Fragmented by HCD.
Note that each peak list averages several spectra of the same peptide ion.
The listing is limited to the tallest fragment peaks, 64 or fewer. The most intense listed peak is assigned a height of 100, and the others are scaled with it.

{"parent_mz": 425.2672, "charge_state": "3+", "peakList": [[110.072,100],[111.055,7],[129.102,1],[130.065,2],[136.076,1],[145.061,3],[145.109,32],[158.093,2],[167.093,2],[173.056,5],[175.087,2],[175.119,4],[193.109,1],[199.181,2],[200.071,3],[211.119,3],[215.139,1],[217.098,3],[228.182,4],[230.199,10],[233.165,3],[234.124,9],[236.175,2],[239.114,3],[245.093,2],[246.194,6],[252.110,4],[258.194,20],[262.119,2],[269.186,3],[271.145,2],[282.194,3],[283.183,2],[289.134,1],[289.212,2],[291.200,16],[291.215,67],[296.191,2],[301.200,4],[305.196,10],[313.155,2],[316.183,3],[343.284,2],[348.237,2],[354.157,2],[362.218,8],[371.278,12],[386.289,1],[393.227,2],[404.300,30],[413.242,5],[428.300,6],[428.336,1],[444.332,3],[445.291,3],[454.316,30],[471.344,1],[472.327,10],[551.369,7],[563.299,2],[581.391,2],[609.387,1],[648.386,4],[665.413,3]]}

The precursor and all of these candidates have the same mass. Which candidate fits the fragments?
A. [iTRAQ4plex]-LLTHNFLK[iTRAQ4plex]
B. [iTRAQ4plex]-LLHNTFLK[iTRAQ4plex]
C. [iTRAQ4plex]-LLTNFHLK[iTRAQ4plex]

The answer is [iTRAQ4plex]-LLTHNFLK[iTRAQ4plex], option A. Matched b and y ion counts: 10 for A, 6 for B and 5 for C.

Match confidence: 99%
Peak labels: Imm-H 110.072; whole tag 145.109; TH-CO internal 211.119; LT internal 215.139; a_1 230.199; NF-CO internal 234.124; TH internal 239.114; HN internal 252.110; b_1 258.194; NF internal 262.119; y_1 291.215; b_4-H2O²⁺ 296.191; b_4²⁺ 305.196; a_2 343.284; b_5²⁺ 362.218; b_2 371.278; y_2-H2O 386.289; y_5-NH3²⁺ 393.227; y_2 404.300; a_3 444.332; b_3-H2O 454.316; b_3 472.327; y_3 551.369; a_4 581.391; b_4 609.387; y_4-NH3 648.386; y_4 665.413